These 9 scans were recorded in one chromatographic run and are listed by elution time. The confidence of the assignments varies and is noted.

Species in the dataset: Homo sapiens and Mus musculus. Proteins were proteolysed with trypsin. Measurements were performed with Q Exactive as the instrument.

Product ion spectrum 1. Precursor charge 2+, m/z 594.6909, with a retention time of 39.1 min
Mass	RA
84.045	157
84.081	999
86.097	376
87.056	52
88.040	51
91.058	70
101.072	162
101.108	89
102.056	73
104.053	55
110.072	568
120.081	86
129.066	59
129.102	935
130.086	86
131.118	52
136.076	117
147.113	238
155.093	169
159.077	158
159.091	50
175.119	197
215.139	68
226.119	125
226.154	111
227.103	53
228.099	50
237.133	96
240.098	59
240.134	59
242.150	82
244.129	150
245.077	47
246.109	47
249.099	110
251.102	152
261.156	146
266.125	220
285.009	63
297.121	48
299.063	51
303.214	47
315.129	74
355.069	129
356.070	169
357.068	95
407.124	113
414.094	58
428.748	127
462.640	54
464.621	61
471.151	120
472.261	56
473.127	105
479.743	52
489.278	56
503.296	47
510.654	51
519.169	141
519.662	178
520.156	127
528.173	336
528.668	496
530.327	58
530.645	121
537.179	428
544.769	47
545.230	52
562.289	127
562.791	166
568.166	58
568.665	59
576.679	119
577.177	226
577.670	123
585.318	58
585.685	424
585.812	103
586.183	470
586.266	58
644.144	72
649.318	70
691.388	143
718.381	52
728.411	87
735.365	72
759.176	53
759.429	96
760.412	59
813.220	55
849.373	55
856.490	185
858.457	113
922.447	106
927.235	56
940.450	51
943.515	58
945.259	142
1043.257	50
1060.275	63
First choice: none found

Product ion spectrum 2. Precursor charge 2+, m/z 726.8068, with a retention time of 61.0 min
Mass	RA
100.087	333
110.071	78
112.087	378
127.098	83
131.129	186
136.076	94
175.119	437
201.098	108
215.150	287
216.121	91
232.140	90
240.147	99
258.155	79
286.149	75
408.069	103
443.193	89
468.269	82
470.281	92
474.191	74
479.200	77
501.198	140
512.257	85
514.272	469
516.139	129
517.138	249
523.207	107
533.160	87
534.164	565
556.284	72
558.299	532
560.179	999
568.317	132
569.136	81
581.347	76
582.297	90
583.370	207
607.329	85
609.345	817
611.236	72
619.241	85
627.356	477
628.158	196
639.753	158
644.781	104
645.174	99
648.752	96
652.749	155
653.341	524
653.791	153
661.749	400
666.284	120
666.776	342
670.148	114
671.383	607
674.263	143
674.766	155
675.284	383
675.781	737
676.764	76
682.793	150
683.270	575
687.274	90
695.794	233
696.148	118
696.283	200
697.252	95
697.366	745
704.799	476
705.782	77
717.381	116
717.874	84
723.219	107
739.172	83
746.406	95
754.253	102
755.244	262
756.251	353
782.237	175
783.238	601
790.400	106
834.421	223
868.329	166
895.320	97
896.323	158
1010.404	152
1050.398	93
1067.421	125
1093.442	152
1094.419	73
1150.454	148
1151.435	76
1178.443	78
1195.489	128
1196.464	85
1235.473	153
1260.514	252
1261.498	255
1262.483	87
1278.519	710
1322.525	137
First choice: unassigned

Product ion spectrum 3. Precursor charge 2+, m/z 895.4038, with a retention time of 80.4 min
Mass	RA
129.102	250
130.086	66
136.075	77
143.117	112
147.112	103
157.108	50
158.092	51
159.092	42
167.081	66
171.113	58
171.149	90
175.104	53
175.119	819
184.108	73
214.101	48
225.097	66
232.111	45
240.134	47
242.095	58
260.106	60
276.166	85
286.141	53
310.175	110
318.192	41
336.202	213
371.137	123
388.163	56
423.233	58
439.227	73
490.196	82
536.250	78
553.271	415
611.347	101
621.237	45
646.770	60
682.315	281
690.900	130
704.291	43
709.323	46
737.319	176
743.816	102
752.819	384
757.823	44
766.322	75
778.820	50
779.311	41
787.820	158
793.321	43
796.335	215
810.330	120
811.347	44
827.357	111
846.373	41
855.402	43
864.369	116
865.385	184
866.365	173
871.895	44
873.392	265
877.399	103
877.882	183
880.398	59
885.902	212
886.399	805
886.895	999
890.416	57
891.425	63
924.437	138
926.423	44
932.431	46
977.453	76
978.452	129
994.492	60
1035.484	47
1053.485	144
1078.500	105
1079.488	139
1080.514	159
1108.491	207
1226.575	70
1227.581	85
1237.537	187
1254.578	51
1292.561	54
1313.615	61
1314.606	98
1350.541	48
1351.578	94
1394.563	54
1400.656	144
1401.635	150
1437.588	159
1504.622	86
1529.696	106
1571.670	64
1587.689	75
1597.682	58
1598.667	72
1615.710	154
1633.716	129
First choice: VVHSYEELEENYTR with a sodium ion in place of a proton (+21.982 Da) (unlocalised)
Estimated confidence: 90%
Alternatives: none
Ion assignments: imm Y = 136.075, y1-H2O = 157.108, y1-NH3 = 158.092, a2 = 171.149, y1 = 175.119, int HS = 225.097, y2 = 276.166, b3-H2O = 318.192, b3 = 336.202, int HSY = 388.163, b4 = 423.233, y3 = 439.227, y4-NH3 = 536.250, y4 = 553.271, y5 = 682.315, a6 = 709.323, b6 = 737.319, b12 2+ = 757.823, y12-NH3 2+ = 787.820, y12 2+ = 796.335, y6 = 811.347, b7 = 866.365, precursor-H2O 2+ = 886.399, precursor-NH3 2+ = 886.895, y7 = 924.437, y8-H2O = 1035.484, y8 = 1053.485, b9 = 1108.491, b10 = 1237.537, y10-NH3 = 1350.541, b11 = 1351.578, y11-NH3 = 1437.588, a13 = 1587.689, b13-H2O = 1597.682, b13-NH3 = 1598.667, b13 = 1615.710

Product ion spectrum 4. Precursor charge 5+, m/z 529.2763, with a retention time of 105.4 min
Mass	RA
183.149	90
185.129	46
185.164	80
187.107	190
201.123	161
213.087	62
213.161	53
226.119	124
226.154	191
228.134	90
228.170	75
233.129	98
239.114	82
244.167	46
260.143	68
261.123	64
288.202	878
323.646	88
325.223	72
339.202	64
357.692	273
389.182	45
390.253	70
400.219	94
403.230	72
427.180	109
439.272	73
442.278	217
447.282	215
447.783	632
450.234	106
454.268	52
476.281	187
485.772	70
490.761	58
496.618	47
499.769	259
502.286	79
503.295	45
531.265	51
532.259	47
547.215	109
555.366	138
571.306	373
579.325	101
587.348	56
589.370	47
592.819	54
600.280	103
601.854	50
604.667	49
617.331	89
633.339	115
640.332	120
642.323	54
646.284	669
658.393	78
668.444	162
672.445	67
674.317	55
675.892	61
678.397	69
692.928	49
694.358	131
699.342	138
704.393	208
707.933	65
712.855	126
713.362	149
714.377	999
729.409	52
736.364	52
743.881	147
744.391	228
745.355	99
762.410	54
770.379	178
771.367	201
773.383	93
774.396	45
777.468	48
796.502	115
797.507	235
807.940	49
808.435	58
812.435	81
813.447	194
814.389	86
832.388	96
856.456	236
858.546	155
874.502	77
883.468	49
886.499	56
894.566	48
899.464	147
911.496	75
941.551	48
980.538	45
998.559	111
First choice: MKGN(+0.98)VDISAPKIEGEMQVPDVDIR
Estimated confidence: 60%
Alternatives: MKGNVDISAPKIEGEMQVPDVDIR as its M+1 isotope (prob. 20%)
A deamidated peptide is hard to tell from a heavier isotope of the unmodified one.
Ion assignments, assuming the first: b2 = 260.143, y2 = 288.202, b6 2+ = 323.646, y6 2+ = 357.692, int KGN(+0.98)V = 400.219, y3 = 403.230, int PDVD = 427.180, b5 = 531.265, y5 = 617.331, b6 = 646.284, b14-NH3 2+ = 712.855, b14-NH3 2+ iso1 = 713.362, y6 = 714.377, y7 = 813.447

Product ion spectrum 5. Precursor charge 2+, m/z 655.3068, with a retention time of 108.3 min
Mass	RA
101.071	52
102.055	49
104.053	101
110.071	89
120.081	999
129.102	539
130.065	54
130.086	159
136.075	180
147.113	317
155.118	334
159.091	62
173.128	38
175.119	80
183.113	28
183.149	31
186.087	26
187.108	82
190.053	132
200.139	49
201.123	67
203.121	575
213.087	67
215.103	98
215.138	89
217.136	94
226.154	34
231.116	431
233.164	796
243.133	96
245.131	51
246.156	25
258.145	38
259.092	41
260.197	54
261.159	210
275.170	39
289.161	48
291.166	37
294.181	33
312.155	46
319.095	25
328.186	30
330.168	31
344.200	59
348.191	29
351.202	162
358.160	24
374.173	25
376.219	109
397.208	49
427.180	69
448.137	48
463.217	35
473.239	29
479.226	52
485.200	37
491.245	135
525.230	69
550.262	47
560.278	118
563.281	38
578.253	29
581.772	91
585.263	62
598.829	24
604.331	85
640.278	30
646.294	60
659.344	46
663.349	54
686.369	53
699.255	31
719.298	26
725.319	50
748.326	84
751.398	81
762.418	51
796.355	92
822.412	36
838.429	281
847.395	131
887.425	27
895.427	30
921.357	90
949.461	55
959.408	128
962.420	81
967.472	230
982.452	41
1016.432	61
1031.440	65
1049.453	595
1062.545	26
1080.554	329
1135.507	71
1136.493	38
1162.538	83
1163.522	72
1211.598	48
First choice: FLSDVYPDGFK plus a sodium ion in place of a proton (+21.982 Da), site not determined
Estimated confidence: 90%
Alternatives: none
Ion assignments: imm F = 120.081, y1-H2O = 129.102, y1-NH3 = 130.086, imm Y = 136.075, y1 = 147.113, int LS-CO = 173.128, int LS-H2O = 183.113, int DV-CO = 187.108, int LS = 201.123, int DV = 215.103, a2 = 233.164, b2 = 261.159, y2 = 294.181, b3 = 348.191, y3 = 351.202, b4 = 463.217, y9 2+ = 525.230, y10 2+ = 581.772, y5 = 585.263, precursor-H2O 2+ = 646.294, y6 = 748.326, y7 = 847.395, b8 = 959.408, y8 = 962.420, b9 = 1016.432, y9-H2O = 1031.440, y9 = 1049.453, y10 = 1162.538

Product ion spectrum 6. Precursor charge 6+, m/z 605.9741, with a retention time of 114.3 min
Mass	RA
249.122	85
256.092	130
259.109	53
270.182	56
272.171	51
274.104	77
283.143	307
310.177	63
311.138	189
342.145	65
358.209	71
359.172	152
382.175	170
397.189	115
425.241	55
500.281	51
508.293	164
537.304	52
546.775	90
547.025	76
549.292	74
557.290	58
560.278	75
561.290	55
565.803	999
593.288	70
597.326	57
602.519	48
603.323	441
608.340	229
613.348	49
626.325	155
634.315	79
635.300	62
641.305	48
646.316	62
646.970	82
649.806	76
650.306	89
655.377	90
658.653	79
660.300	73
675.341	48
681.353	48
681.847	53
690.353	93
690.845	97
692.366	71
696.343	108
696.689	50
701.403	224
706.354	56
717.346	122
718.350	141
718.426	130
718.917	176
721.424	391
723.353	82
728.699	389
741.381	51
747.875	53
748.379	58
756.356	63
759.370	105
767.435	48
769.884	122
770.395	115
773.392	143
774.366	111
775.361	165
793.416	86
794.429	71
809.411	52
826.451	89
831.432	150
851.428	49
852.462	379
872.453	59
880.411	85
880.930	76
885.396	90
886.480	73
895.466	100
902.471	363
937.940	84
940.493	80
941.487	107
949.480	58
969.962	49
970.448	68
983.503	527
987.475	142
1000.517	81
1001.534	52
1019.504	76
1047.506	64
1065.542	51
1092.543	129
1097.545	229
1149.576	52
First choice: LDKLNNQSFGTDLPLVDHQVEEHNIFHNEVK as its M+1 isotope
Estimated confidence: 90%
Alternatives: none
Formula: C160H245N45O52
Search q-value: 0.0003
Protein's organism: Homo sapiens
Ion assignments: y5 = 626.325, y16 3+ = 658.653, b6-NH3 = 681.353, y17 3+ = 696.343, y18 3+ = 728.699, y12 2+ = 747.875, y12 2+ iso1 = 748.379, y6 = 773.392, b7-NH3 = 809.411, y7 = 886.480, b8-H2O = 895.466, y15 2+ = 937.940, y8-NH3 = 983.503, y16 2+ = 987.475, y8 = 1000.517, y18 2+ = 1092.543

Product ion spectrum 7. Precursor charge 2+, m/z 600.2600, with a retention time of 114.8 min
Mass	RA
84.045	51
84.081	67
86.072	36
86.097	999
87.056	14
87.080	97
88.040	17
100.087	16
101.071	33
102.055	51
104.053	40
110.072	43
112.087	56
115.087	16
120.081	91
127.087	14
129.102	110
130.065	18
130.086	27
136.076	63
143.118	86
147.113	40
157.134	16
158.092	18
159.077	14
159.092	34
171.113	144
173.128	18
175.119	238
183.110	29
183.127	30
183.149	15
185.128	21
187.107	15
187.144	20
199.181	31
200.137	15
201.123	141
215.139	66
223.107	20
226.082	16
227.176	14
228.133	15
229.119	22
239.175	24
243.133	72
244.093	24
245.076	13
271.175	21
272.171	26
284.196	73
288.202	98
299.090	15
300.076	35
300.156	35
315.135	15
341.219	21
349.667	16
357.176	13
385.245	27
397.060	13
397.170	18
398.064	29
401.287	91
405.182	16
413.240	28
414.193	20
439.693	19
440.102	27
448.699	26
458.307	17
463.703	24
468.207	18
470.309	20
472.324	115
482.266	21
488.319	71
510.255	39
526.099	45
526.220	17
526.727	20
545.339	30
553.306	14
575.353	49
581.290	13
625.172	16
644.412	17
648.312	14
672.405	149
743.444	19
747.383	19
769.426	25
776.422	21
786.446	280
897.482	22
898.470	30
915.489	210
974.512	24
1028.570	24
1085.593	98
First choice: DIDEVSSLLR plus an iron(III) ion in place of three protons (+52.911 Da), site not determined
Estimated confidence: 90%
Alternatives: none
Protein's organism: Homo sapiens
Ion assignments: imm E-H2O = 84.045, imm L/I = 86.097, a1 = 88.040, imm E = 102.055, imm R-NH3 = 112.087, y1-NH3 = 158.092, y1 = 175.119, int VS = 187.107, int LL-CO = 199.181, a2 = 201.123, int LL = 227.176, b2 = 229.119, y2-NH3 = 271.175, y2 = 288.202, b3 = 397.060, y3 = 401.287, y4-H2O = 470.309, y4 = 488.319, b4 = 526.099, y5 = 575.353, b5 = 625.172

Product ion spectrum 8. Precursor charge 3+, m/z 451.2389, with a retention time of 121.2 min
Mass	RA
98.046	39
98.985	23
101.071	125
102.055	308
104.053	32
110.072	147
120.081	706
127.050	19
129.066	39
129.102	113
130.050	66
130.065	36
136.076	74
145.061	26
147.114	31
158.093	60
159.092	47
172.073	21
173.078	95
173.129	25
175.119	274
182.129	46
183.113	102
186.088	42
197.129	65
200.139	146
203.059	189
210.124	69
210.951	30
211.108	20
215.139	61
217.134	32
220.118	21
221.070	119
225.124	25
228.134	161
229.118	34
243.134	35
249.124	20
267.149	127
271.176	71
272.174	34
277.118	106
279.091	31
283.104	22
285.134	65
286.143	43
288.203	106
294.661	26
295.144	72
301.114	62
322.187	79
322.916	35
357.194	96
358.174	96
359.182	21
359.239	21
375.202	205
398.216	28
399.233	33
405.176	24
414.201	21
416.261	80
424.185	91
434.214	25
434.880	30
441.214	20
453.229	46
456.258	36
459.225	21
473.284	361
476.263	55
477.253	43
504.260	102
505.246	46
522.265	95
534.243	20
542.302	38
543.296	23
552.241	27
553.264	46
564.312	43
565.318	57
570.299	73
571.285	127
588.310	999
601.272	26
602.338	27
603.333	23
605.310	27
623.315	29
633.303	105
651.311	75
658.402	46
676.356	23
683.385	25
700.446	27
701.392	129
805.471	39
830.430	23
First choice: QVFFELN(+0.98)GQLR
Estimated confidence: 99%
Alternatives: none
Formula: C62H94N16O18
Precursor error: +1.2 ppm
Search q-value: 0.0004
Ion assignments: a1 = 101.071, imm E = 102.055, imm F = 120.081, y1-NH3 = 158.093, y1 = 175.119, int GQ = 186.088, a2 = 200.139, b2-H2O = 210.124, b2-NH3 = 211.108, int EL-CO = 215.139, int EL-H2O = 225.124, b2 = 228.134, int LN(+0.98) = 229.118, int EL = 243.134, int FE-CO = 249.124, int FF-CO = 267.149, y2-NH3 = 271.176, int FE = 277.118, y5-NH3 2+ = 286.143, y2 = 288.203, y5 2+ = 294.661, int FF = 295.144, int N(+0.98)GQ = 301.114, b3-H2O = 357.194, b3-NH3 = 358.174, b3 = 375.202, y3-NH3 = 399.233, y3 = 416.261, int FFE = 424.185, y4-NH3 = 456.258, y4 = 473.284, b4-H2O = 504.260, b4-NH3 = 505.246, b4 = 522.265, y5-NH3 = 571.285, y5 = 588.310, a5 = 623.315, b5-H2O = 633.303, b5 = 651.311, precursor 2+ = 676.356, y6 = 701.392, y7 = 830.430

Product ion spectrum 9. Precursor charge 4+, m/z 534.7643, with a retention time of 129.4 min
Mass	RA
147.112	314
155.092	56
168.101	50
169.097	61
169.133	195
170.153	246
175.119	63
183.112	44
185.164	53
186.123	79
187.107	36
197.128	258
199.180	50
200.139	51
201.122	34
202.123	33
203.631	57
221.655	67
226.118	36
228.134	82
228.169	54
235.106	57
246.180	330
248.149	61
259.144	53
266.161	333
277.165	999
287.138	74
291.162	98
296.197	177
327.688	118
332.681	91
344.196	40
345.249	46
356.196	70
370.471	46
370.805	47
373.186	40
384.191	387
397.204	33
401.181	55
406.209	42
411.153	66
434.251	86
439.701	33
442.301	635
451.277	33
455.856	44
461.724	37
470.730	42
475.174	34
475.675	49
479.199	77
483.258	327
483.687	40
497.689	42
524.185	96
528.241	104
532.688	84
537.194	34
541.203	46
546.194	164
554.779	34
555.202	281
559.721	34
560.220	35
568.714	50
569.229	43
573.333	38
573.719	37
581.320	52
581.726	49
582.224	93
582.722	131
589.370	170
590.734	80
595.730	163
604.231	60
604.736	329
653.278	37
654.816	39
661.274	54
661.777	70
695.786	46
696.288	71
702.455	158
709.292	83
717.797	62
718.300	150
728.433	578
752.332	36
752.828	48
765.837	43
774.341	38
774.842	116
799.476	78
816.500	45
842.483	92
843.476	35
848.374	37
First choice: HKPAFTEEDVLNIFPVVK with an iron(III) ion in place of three protons (+52.911 Da) (unlocalised)
Estimated confidence: 90%
Alternatives: none
Ion assignments: y1 = 147.112, y4 2+ = 221.655, y2-H2O = 228.169, y2 = 246.180, b2-H2O = 248.149, b2 = 266.161, b5 2+ = 291.162, int PVV = 296.197, b6-H2O 2+ = 332.681, int FPV = 344.196, y3 = 345.249, b7-H2O 2+ = 397.204, b7 2+ = 406.209, b4 = 434.251, y4 = 442.301, b8-H2O 2+ = 461.724, b8 2+ = 470.730, b5 = 581.320, y5 = 589.370, b10 2+ = 604.231, y6 = 702.455, b12 2+ = 717.797, b13 2+ = 774.341, y7-NH3 = 799.476, y7 = 816.500